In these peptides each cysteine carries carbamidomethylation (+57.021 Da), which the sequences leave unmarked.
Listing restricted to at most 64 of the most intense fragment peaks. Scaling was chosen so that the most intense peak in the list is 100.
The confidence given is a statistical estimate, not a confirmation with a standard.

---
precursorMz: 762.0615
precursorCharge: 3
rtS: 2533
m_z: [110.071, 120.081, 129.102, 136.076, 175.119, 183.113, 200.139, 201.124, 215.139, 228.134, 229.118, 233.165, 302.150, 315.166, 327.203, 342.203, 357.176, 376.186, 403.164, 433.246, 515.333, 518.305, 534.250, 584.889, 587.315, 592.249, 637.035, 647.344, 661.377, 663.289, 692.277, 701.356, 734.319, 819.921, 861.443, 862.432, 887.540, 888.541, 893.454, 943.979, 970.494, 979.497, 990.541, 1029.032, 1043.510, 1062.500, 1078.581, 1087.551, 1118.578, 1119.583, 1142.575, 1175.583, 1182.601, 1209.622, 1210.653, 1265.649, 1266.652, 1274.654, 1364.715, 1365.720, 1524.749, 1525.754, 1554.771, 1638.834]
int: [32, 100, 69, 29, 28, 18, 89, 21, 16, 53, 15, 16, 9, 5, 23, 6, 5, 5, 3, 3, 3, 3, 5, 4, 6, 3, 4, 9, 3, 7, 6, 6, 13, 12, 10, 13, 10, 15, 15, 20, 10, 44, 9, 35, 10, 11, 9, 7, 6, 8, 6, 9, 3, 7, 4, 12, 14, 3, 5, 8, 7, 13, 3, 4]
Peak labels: none
Proposed peptide: not identified

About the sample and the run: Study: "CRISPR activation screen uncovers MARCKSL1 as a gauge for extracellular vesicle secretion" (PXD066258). The material is from Homo sapiens. Digestion enzyme: trypsin. Acquired with HCD fragmentation.